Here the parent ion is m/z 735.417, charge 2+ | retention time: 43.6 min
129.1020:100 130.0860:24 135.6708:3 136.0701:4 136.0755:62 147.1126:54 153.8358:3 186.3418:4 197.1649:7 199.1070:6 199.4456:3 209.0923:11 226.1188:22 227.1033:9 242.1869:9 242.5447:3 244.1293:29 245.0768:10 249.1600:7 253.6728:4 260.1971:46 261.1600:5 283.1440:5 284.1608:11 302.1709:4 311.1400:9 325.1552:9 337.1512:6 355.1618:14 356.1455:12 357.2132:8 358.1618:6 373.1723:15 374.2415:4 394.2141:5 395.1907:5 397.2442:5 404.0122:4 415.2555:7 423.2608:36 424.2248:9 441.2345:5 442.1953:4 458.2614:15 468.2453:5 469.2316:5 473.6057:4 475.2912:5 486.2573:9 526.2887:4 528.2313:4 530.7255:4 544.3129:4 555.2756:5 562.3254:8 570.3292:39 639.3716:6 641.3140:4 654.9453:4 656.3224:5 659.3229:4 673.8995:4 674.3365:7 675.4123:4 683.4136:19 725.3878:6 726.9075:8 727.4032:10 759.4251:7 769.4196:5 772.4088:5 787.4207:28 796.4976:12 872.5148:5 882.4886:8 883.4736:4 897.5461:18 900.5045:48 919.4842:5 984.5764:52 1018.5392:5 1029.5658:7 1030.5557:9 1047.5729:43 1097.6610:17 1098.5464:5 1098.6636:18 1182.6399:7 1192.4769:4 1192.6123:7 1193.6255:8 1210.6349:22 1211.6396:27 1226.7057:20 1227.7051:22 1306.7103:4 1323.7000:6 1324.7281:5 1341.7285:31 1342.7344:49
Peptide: KDELSTLLFYIK
Est. probability: 99%
Other candidates: n/a
Calculated mass: 1468.8177 Da
Protein match: Uncharacterized protein (Fjoh_2066, A5FI72)
Organism: Flavobacterium johnsoniae
Observed mass: 1468.819 Da
Order not shown by the fragments: none
Identified fragments:
mz,ion
129.1020,y(1)-H2O
130.0860,y(1)-NH3
136.0755,imm(Y)
147.1126,y(1)
226.1188,b(2)-H2O
227.1033,b(2)-NH3
242.1869,y(2)-H2O
244.1293,b(2)
245.0768,int. DE
260.1971,y(2)
261.1600,int. LF
283.1440,int. FY-CO
284.1608,int. LST-H2O
302.1709,int. LST
311.1400,int. FY
355.1618,b(3)-H2O
356.1455,b(3)-NH3
358.1618,int. DEL
373.1723,b(3)
374.2415,int. LLF
394.2141,b(7)++
415.2555,int. LSTL
423.2608,y(3)
424.2248,int. LFY
458.2614,a(4)
468.2453,b(4)-H2O
469.2316,b(4)-NH3
475.2912,int. TLLF
486.2573,b(4)
555.2756,b(5)-H2O
570.3292,y(4)
656.3224,b(6)-H2O
674.3365,b(6)
683.4136,y(5)
726.9075,parent-NH3++
727.4032,parent-NH3++ 13C
759.4251,a(7)
787.4207,b(7)
796.4976,y(6)
872.5148,a(8)
882.4886,b(8)-H2O
883.4736,b(8)-NH3
897.5461,y(7)
900.5045,b(8)
984.5764,y(8)
1029.5658,b(9)-H2O
1030.5557,b(9)-NH3
1047.5729,b(9)
1097.6610,y(9)
1098.6636,y(9) 13C
1182.6399,a(10)
1210.6349,b(10)
1211.6396,b(10) 13C
1226.7057,y(10)
1227.7051,y(10) 13C
1341.7285,y(11)
1342.7344,y(11) 13C

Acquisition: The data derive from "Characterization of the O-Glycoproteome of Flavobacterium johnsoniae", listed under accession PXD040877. Species: Flavobacterium johnsoniae UW101. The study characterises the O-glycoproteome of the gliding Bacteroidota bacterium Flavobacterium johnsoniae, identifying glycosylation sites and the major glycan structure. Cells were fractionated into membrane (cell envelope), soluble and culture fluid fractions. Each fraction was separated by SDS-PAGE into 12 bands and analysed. Conditions of this sample: strain: UW101; extract: SDS-PAGE gel bands, trypsin digest. Cleaved with trypsin. Data acquired on Orbitrap Fusion Lumos.